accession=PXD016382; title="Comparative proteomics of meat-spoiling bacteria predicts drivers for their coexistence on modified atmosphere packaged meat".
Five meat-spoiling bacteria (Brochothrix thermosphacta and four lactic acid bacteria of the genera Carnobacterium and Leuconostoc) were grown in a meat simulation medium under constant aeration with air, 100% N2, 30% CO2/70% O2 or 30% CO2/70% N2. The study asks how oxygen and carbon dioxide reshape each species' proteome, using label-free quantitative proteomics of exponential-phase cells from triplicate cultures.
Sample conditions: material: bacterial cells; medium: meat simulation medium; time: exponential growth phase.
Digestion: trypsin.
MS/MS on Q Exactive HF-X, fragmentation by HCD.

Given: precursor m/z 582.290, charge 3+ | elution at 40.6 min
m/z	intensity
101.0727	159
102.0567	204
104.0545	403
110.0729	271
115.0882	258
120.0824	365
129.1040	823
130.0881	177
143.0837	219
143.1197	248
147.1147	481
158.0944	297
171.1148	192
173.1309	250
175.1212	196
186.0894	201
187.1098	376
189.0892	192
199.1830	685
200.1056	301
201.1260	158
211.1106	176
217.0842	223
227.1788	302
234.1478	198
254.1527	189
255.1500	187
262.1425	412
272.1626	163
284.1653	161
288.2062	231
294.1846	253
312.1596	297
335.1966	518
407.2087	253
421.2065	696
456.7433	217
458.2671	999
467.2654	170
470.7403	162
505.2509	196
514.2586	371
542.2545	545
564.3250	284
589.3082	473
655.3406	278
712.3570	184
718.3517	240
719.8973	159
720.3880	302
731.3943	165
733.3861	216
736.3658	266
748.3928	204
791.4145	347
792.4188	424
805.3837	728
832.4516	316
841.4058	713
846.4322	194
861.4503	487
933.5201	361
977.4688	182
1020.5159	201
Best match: IN[Ammonia-loss]GHHIGEVSEMPVDK, fair, 70% or something else, speculative, 30%
Marked peaks:
m/z 102.0567: immonium E
m/z 104.0545: immonium M
m/z 110.0729: immonium H
m/z 129.1040: y_1-H2O
m/z 130.0881: y_1-NH3
m/z 147.1147: y_1
m/z 211.1106: b_2
m/z 262.1425: y_2
m/z 312.1596: int PVD
m/z 421.2065: b_8++
m/z 458.2671: y_4
m/z 470.7403: b_9++
m/z 505.2509: b_10-H2O++
m/z 514.2586: b_10++
m/z 542.2545: b_5
m/z 589.3082: y_5
m/z 655.3406: b_6
m/z 712.3570: b_7
m/z 718.3517: y_6
m/z 805.3837: y_7
m/z 841.4058: b_8